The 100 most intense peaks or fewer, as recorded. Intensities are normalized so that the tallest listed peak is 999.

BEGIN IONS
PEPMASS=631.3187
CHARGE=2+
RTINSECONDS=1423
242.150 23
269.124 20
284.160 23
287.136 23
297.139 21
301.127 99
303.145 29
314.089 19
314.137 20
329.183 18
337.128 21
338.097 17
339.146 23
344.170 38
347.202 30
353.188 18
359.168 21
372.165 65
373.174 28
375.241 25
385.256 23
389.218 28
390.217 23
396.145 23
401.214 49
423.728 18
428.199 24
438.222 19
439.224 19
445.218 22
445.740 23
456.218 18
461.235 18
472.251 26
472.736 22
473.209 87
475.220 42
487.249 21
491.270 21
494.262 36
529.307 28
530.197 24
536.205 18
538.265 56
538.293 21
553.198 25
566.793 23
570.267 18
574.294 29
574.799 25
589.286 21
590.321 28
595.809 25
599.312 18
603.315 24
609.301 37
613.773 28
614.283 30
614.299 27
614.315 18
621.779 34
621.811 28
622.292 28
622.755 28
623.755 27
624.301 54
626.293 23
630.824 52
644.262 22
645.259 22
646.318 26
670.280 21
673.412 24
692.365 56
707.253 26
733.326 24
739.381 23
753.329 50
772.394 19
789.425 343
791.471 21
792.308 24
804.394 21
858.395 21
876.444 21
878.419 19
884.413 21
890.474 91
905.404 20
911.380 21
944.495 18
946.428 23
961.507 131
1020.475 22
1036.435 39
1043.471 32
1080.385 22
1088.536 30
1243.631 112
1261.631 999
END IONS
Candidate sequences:
#1 GGWATPYKPER (prob. 99%)
Modified residues: none
Molecular formula: C58H84N16O16
Monoisotopic mass: 1260.6251 Da
Precursor mass error: -1.8 ppm
Intensity explained: 53%
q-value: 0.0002
From protein: DNA-directed RNA polymerase subunit beta (rpoB, B8GZW7)
Position in protein: 241-251
Neutral mass: 1260.623 Da
Residues the ladder does not order: P9-R11
Peak assignments:
401.214 y3
529.307 y4
692.365 y5
789.425 y6
890.474 y7
445.740 y7 2+
961.507 y8
574.294 y9 2+
301.127 b3
372.165 b4
473.209 b5
570.267 b6
733.326 b7
287.136 y2-NH3
772.394 y6-NH3
944.495 y8-NH3
472.251 y8-H2O 2+
472.736 y8-NH3 2+
344.170 a4
445.218 a5
1261.631 precursor
359.168 internal-WAT
389.218 internal-PYK
574.799 y9 2+ 13C

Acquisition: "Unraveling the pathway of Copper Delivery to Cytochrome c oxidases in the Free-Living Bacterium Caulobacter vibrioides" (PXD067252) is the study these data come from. The sample under study is from Caulobacter vibrioides NA1000. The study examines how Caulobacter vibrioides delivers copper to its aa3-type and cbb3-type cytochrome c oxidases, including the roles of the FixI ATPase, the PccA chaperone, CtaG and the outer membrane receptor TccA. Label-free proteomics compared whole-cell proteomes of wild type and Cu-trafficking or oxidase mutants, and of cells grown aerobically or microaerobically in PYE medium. Experimental condition: strain: NA1000; material: whole cells. Digested with trypsin. What were the spectra measured on? timsTOF Pro.